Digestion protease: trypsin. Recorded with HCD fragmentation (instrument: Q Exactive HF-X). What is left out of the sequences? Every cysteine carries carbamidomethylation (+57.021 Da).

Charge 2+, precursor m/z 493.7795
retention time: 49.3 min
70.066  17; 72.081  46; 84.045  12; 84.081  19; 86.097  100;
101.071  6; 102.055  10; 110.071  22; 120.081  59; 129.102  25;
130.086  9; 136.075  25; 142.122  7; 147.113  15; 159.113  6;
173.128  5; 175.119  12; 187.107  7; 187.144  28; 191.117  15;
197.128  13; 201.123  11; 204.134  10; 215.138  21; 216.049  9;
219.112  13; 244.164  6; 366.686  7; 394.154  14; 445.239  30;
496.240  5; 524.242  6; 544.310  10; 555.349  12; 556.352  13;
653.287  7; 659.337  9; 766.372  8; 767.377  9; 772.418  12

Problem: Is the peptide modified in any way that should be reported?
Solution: The answer is no.

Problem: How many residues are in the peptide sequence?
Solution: Residues: 9.

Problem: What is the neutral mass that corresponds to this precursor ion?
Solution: M = (m/z − 1.00728) × 2 = 985.544 Da.

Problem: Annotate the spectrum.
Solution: 70.066 (imm. P); 72.081 (imm. V); 84.081 (imm. K-NH3); 86.097 (imm. L/I); 129.102 (y1-H2O); 130.086 (y1-NH3); 147.113 (y1); 187.144 (a2); 197.128 (b2-H2O); 215.138 (b2); 445.239 (y4); 544.310 (y5); 659.337 (y6); 772.418 (y7)

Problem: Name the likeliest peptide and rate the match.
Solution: LTLDVPSNK
Match confidence: 99%

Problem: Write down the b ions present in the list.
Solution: b2.

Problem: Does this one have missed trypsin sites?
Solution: There are none.